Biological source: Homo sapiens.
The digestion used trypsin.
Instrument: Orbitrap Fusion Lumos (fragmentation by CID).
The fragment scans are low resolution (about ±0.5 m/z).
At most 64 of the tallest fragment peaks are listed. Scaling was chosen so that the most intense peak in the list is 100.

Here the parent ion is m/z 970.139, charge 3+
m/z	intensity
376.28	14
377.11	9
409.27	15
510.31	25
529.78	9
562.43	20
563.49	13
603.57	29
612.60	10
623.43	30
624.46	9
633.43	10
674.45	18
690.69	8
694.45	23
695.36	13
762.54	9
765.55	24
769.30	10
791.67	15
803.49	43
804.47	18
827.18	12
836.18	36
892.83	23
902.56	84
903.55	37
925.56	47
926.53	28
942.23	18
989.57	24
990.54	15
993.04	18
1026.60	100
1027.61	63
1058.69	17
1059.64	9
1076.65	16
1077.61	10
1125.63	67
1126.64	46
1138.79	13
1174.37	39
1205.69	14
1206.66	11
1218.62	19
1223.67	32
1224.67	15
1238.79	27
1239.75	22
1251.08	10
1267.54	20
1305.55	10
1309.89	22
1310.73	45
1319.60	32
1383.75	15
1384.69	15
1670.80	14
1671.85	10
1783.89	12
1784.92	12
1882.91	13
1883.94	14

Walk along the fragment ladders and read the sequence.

Precursor: m/z 970.139; charge: 3+; neutral mass: 2907.395 Da.

y series read C-terminus first; origin at water plus a proton (19.018):
y ion 409.27: +390.25 = residues left unassigned
y ion 510.31: +101.04 = T
y ion 623.43: +113.12 = L/I
y ion 694.45: +71.02 = A
y ion 765.55: +71.10 = A
y ion 925.56: +160.01 = C(+57.02)
y ion 1026.60: +101.04 = T
y ion 1125.63: +99.03 = V
y ion 1238.79: +113.16 = L/I
y ion 1309.89: +71.10 = A
Remainder from the last y ion to MH+: 1598.51 = residues left unassigned

Series: b; read from: N-terminus; start: a proton (1.007):
b ion 674.45: +673.44 = possibly K(+229.16) + S, after taking off the terminal +229.16 (order not shown)
b ion 803.49: +129.04 = E
b ion 902.56: +99.07 = V
b ion 989.57: +87.01 = S
b ion 1076.65: +87.08 = S
b ion 1223.67: +147.02 = F
b ion 1383.75: +160.08 = C(+57.02)
b ion 1670.80: +287.05 = possibly M + R, or T + W (order not shown)
b ion 1783.89: +113.09 = L/I
b ion 1882.91: +99.02 = V

Between the cleavages of b 1383.75 and y 1309.89, by the precursor mass: 215.77 = possibly D + T, or E + S (order not shown)

Result: {673.44}EVSSFC[+57.0215]{215.77}ALVTC[+57.0215]AALT{390.25}, incomplete where a mass is shown. Mass does not tell L from I, so L stands for either.

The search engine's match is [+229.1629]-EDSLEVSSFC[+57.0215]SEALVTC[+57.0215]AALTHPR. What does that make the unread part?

673.44: [+229.1629]-EDSL, 673.349 by calculation
215.77: SE, 216.075 by calculation
390.25: HPR, 390.213 by calculation
Whole peptide: calculated 2907.395 Da, measured 2907.395.

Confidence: 0.99
Peak assignments:
| m/z | ion |
|---|---|
| 1026.60 | y9 |
| 902.56 | b6 |
| 1125.63 | y10 |
| 1027.61 | y9 M+1 |
| 925.56 | y8 |
| 1126.64 | y10 M+1 |
| 803.49 | b5 |
| 1174.37 | y21++ |
| 903.55 | b6 M+1 |
| 836.18 | b13++ |
| 1223.67 | b9 |
| 1319.60 | b22++ |
| 623.43 | y5 |
| 926.53 | y8 M+1 |
| 1238.79 | y11 |
| 510.31 | y4 |
| 989.57 | b7 |
| 765.55 | y7 |
| 892.83 | b14++ |
| 694.45 | y6 |
| 1239.75 | y11 M+1 |
| 1309.89 | y12 |
| 942.23 | b15++ |
| 674.45 | b4 |
| 804.47 | b5 M+1 |
| 1058.69 | b8-H2O |
| 1076.65 | b8 |
| 1383.75 | b10 |
| 791.67 | b12-H2O++ |
| 1224.67 | b9 M+1 |
| 1384.69 | b10 M+1 |
| 409.27 | y3 |
| 990.54 | b7 M+1 |
| 1205.69 | b9-H2O |
| 1883.94 | b15 M+1 |
| 1670.80 | b13 |
| 1882.91 | b15 |
| 695.36 | y6 M+1 |
| 827.18 | b13-H2O++ |
| 1783.89 | b14 |
| 1784.92 | b14 M+1 |
| 1206.66 | b9-H2O M+1 |
| 1077.61 | b8 M+1 |
| 612.60 | b9++ |
| 1251.08 | b21++ |
| 1671.85 | b13 M+1 |
| 1059.64 | b8-H2O M+1 |
| 624.46 | y5 M+1 |